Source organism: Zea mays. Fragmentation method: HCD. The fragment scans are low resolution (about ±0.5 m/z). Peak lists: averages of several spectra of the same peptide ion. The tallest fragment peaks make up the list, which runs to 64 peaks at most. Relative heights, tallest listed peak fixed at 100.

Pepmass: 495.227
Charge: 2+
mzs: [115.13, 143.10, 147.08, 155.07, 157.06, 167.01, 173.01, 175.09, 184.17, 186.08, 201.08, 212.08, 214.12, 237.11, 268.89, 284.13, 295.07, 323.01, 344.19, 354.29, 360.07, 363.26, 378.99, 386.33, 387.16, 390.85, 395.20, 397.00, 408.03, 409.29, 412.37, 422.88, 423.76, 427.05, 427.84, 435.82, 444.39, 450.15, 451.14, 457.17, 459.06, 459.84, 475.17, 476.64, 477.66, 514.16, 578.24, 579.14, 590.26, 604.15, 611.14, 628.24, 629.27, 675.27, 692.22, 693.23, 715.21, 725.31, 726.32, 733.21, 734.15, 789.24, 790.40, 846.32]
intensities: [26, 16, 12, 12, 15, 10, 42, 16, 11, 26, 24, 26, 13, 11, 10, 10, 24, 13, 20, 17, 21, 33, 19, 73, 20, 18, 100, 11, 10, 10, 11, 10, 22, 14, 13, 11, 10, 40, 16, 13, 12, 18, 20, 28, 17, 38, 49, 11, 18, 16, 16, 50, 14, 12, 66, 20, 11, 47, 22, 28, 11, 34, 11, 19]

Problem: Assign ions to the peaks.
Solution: 175.09 -> y1; 378.99 -> y3; 450.15 -> y4; 578.24 -> y6; 692.22 -> y7; 789.24 -> y8; 459.84 -> y9 2+; 201.08 -> b2; 611.14 -> b7; 157.06 -> y1-H2O; 214.12 -> y2-H2O; 675.27 -> y7-NH3; 173.01 -> a2; 395.20 -> y8 2+ or b4-NH3; 579.14 -> y6 isotope; 693.23 -> y7 isotope; 790.40 -> y8 isotope

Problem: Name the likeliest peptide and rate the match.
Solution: AEPNGAAM[Oxidation]GR
Confidence: 0.99

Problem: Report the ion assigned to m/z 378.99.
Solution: Identity of m/z 378.99: y3 - the last 3 residues (MGR), charge 1+.